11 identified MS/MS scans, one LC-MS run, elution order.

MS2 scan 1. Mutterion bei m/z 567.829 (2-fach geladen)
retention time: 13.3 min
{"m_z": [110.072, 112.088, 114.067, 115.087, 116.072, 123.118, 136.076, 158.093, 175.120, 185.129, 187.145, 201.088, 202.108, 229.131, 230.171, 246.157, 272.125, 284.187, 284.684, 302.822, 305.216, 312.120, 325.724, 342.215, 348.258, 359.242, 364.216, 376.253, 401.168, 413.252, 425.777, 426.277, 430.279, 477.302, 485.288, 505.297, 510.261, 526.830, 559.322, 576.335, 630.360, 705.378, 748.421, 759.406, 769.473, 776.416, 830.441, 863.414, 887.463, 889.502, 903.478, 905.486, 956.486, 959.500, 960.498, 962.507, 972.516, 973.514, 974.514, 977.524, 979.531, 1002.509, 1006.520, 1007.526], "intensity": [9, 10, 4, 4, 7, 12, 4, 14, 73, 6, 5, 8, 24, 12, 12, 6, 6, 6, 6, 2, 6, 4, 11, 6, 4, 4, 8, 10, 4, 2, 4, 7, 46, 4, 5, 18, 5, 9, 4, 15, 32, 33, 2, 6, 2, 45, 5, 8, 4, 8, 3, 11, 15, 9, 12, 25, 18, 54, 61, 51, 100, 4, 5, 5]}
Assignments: y1 (175.120), y4 (430.279), b5 (776.416), b4 (705.378), y6 (630.360), b2 (505.297), b3 (576.335), y1-NH3 (158.093), y2-NH3 (229.131), immonium R-NH3 (112.088), b1 (376.253), b6 (889.502), int AEA (272.125), y7 (759.406), y2 (246.157), whole tag (305.216), y3-NH3 (342.215), a2 (477.302), int EAEA (401.168), y5 (559.322), a1 (348.258), y3 (359.242), y4-NH3 (413.252), a5 (748.421)
Rank 1: [TMTpro]-AEAEALAR, very strong

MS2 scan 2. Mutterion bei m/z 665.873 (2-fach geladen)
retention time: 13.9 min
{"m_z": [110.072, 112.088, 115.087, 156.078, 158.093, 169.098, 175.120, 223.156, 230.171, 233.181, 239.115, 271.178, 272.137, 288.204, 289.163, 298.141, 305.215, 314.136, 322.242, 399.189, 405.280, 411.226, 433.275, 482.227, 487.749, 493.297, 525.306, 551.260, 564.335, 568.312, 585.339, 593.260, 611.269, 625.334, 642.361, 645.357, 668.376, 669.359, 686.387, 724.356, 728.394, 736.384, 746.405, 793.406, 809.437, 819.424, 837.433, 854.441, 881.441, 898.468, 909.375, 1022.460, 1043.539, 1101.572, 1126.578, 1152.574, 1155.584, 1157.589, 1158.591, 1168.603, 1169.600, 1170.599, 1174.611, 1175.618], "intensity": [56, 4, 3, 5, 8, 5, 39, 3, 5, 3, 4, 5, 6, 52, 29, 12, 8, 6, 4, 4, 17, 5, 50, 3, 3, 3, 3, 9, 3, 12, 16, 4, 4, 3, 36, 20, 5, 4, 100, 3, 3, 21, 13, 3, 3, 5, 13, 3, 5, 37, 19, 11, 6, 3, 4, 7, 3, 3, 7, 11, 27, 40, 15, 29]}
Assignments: y6 (686.387), y2 (288.204), b1 (433.275), y1 (175.120), y8 (898.468), b3 (645.357), a1 (405.280), y5 (585.339), b4 (746.405), int PAE (298.141), y5-NH3 (568.312), y1-NH3 (158.093), whole tag (305.215), b7 (1043.539), int PDT (314.136), y8-NH3 (881.441), y2-NH3 (271.178), y6-H2O (668.376), int PAEL (411.226), int PA (169.098), int TPAE (399.189), y6-NH3 (669.359), int PDTPAE (611.269), immonium R-NH3 (112.088), b4-H2O (728.394), int PDTPA (482.227)
Rank 1: [TMTpro]-QPDTPAELR, very strong

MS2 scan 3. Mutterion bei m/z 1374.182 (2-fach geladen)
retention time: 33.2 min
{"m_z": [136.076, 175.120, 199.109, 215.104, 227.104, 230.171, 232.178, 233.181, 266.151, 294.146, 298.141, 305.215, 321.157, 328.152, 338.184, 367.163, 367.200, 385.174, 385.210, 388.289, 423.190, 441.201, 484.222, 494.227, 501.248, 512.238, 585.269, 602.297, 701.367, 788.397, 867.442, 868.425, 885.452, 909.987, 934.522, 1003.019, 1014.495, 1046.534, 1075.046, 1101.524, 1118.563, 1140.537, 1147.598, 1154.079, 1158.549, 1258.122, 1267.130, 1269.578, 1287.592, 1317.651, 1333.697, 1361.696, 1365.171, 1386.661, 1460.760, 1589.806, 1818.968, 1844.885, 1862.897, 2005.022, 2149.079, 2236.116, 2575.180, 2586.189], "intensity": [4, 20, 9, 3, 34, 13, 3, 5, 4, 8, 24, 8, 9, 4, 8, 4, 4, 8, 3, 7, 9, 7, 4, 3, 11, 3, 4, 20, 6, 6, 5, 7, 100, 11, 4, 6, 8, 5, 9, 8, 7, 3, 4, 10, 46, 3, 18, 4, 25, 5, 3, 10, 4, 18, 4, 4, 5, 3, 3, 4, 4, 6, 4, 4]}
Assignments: y7 (885.452), y10 (1158.549), int PE (227.104), y11 (1287.592), int PEA (298.141), y1 (175.120), y4 (602.297), y21^2 (1267.130), y12 (1386.661), y13^2 (909.987), y3 (501.248), y19^2 (1154.079), b11 (1361.696), int TP (199.109), b4-H2O (423.190), y17^2 (1075.046), y2-NH3 (321.157), y2 (338.184), b3-H2O (294.146), y9 (1101.524), int PEAS (385.174), y8 (1014.495), whole tag (305.215), b4 (441.201), y18^2 (1118.563), y7-NH3 (868.425), y18 (2236.116), y5 (701.367), y6 (788.397), y15^2 (1003.019), y13 (1818.968), b15^2 (867.442), y16^2 (1046.534), y22^2 (1317.651), y3-NH3 (484.222), b13 (1589.806), y11-H2O (1269.578), y4-NH3 (585.269), b12 (1460.760), precursor-H2O^2 (1365.171), y15 (2005.022), y17 (2149.079), immonium Y (136.076), int TPE (328.152), y21-H2O^2 (1258.122), b16-H2O (1844.885), y10-H2O (1140.537), b16 (1862.897), b2 (215.104), int PSVT (385.210), b5 (512.238), a11 (1333.697), b5-H2O (494.227)
Rank 1: [Acetyl]-ATPEASGSGEK[TMTpro]VEGSEPSVTYYR, very strong

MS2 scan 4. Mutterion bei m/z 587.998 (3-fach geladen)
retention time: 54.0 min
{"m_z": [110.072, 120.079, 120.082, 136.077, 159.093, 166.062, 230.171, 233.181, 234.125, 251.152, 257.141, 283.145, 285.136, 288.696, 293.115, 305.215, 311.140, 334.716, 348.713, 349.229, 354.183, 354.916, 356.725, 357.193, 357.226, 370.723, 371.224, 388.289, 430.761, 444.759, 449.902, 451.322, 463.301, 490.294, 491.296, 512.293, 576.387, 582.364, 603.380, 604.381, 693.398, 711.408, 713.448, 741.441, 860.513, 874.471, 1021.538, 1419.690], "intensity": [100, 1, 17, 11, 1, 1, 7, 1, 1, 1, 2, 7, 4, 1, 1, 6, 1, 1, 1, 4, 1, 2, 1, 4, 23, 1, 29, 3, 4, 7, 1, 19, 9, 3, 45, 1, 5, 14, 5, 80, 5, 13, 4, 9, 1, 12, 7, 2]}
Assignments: immonium H (110.072), b2 (604.381), b1 (491.296), b3^2 (371.224), y1 (451.322), immonium F (120.082), y2 (582.364), y3 (711.408), y4 (874.471), immonium Y (136.077), b3 (741.441), a1 (463.301), b4^2 (444.759), int FY-CO (283.145), y5 (1021.538), whole tag (305.215), y3-H2O (693.398), a2 (576.387), a3 (713.448), int HF (285.136), int HF-CO (257.141), int LH (251.152), immonium W (159.093), int FY (311.140), int YE (293.115)
Rank 1: [TMTpro]-WLHFYEMK[TMTpro], very strong

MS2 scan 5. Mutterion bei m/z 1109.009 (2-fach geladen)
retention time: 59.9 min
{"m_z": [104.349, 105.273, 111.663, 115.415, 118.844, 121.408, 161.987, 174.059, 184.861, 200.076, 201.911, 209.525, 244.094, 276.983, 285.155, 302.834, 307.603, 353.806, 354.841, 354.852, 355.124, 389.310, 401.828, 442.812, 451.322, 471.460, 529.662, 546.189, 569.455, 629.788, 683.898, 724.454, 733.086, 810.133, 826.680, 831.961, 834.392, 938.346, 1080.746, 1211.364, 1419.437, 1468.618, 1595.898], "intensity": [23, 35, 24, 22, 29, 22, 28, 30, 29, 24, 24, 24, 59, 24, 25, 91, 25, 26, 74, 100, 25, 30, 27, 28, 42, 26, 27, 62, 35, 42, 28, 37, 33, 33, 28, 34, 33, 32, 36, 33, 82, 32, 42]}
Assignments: b4 (546.189), y1 (451.322), y4 (724.454), b1 (174.059)
Rank 1: [Acetyl]-MENEFTYEDYETTAK[TMTpro], strong

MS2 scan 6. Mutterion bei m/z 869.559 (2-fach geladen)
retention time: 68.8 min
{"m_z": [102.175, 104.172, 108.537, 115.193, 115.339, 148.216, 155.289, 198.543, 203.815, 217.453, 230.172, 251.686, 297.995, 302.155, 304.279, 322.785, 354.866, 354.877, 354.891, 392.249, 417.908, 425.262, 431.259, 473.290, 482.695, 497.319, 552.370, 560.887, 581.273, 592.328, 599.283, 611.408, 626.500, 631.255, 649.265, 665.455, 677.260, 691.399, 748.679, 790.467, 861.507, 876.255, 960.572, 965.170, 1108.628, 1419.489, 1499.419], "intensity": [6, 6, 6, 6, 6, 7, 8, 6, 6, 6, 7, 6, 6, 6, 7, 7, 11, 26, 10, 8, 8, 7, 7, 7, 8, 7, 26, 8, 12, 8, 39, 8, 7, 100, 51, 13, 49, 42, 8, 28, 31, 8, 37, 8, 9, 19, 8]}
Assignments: b4 (691.399), b7 (960.572), b6 (861.507), b5 (790.467), y2 (552.370), y3 (665.455), b1 (392.249), b3 (592.328)
Rank 1: [TMTpro]-SEAVVAVLLTK[TMTpro], very strong

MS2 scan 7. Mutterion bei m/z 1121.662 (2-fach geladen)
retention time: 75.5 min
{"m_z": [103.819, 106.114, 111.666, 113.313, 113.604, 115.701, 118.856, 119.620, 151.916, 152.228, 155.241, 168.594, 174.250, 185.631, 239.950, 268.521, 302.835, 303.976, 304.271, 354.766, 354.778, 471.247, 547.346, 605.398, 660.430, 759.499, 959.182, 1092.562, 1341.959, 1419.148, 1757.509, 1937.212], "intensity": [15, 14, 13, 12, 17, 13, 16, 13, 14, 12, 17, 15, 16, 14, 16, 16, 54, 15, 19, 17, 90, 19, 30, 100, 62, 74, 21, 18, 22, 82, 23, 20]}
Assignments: y3 (605.398), b4 (759.499), b3 (660.430), b2 (547.346)
Rank 1: [TMTpro]-ELLVPLTSSMYVPGK[TMTpro], strong

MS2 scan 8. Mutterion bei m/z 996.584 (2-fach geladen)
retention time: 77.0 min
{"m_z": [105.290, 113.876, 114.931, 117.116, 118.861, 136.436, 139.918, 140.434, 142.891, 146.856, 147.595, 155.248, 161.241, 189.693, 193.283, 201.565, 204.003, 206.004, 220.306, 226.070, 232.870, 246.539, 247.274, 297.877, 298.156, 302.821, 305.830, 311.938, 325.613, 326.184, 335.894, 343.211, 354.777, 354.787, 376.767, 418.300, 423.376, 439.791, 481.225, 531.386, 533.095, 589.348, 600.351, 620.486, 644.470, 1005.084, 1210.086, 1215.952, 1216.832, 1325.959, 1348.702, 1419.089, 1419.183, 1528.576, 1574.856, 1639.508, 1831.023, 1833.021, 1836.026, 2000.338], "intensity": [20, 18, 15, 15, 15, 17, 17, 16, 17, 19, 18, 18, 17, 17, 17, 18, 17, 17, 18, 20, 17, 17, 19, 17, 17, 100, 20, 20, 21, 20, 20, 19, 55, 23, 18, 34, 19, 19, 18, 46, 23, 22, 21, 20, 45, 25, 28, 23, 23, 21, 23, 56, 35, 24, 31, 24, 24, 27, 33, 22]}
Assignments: b2 (531.386), b3 (644.470), b1 (418.300), y15 (1574.856), y13 (1348.702), y6 (600.351), y3-NH3 (326.184), y3 (343.211)
Rank 1: [TMTpro]-LLIYAASNLESGIPAR, strong

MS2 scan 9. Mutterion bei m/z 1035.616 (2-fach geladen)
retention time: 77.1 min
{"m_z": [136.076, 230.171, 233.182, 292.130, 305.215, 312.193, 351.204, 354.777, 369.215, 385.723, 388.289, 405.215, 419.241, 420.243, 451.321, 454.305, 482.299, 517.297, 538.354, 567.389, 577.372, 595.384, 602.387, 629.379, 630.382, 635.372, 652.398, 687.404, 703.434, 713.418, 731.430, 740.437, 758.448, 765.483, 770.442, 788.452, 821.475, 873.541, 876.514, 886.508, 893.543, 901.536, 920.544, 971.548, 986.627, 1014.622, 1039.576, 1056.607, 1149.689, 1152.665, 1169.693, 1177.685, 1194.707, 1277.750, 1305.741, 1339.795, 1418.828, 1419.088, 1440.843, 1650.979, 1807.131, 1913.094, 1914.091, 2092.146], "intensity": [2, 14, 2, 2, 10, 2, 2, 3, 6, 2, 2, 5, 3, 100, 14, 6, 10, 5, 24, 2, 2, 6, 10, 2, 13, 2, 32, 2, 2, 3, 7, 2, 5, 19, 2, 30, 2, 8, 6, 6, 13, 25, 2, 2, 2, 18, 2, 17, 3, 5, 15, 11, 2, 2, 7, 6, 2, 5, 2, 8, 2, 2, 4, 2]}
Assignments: b1 (420.243), y3 (652.398), b5 (788.452), b6 (901.536), y2 (538.354), y4 (765.483), b7 (1014.622), y6 (1056.607), y7 (1169.693), y1 (451.321), y5 (893.543), b3 (630.382), b8 (1177.685), int PLTGI (482.299), whole tag (305.215), a3 (602.387), y12 (1650.979), a6 (873.541), b9 (1305.741), b4 (731.430), y9 (1339.795), int PLTG (369.215), y5-NH3 (876.514), int PLTGIL (595.384), int LYQ (405.215), b2 (517.297), y7-NH3 (1152.665), b4-H2O (713.418), a8 (1149.689), b5-H2O (770.442), int YQ (292.130), immonium Y (136.076), b10 (1418.828), int PLT (312.193), y10 (1440.843), a9 (1277.750), y3-NH3 (635.372), a7 (986.627), y6-NH3 (1039.576), a4 (703.434)
Rank 1: [TMTpro]-DPLTGILYQINSK[TMTpro], very strong

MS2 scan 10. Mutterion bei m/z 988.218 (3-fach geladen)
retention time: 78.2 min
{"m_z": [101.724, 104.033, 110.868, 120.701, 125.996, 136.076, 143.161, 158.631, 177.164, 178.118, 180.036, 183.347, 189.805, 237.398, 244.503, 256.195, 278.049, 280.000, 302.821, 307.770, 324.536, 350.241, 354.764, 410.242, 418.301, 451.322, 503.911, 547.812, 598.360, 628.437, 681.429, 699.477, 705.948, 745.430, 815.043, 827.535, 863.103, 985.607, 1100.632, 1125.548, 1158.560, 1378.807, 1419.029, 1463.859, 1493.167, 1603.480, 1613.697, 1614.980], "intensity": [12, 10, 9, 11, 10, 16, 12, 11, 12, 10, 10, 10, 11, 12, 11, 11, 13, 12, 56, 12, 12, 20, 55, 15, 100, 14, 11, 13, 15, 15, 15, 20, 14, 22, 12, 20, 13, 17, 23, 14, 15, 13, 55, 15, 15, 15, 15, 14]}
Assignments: b1 (418.301), b8 (1100.632), y3 (745.430), b4 (699.477), b5 (827.535), b7 (985.607), immonium Y (136.076), y3-CH4SO (681.429), y2 (598.360), int PLAQ (410.242), b3 (628.437), y1 (451.322)
Rank 1: [TMTpro]-LPLAQSADYGTNLQTVQLFM[Oxidation]K[TMTpro], strong

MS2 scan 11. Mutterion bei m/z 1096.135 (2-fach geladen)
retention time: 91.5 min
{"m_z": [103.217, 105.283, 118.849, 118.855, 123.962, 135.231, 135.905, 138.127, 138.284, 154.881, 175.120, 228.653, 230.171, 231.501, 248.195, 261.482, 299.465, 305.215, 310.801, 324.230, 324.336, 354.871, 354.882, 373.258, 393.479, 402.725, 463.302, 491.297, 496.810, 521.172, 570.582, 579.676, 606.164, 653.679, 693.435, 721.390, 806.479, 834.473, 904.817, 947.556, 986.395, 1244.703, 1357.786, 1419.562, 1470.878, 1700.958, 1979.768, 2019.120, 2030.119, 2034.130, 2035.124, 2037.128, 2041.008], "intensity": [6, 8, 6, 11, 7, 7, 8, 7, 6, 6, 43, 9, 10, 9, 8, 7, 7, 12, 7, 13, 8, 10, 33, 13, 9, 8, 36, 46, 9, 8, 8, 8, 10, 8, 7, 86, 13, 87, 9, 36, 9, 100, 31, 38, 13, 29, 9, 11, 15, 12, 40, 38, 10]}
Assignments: y10 (1244.703), b4 (834.473), b3 (721.390), b1 (491.297), y1 (175.120), a1 (463.302), b5 (947.556), y11 (1357.786), y14 (1700.958), int LLP (324.230), y12 (1470.878), y3 (373.258), a4 (806.479), whole tag (305.215)
Rank 1: [TMTpro]-WTELLPLIQQYEVVR, strong

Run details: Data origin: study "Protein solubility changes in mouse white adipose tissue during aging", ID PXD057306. The biological source of the sample is Mus musculus. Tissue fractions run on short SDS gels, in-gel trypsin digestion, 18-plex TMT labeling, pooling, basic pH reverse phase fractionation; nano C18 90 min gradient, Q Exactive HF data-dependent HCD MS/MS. Protein digestion was performed with trypsin. MS/MS on Q Exactive HF, fragmentation by HCD.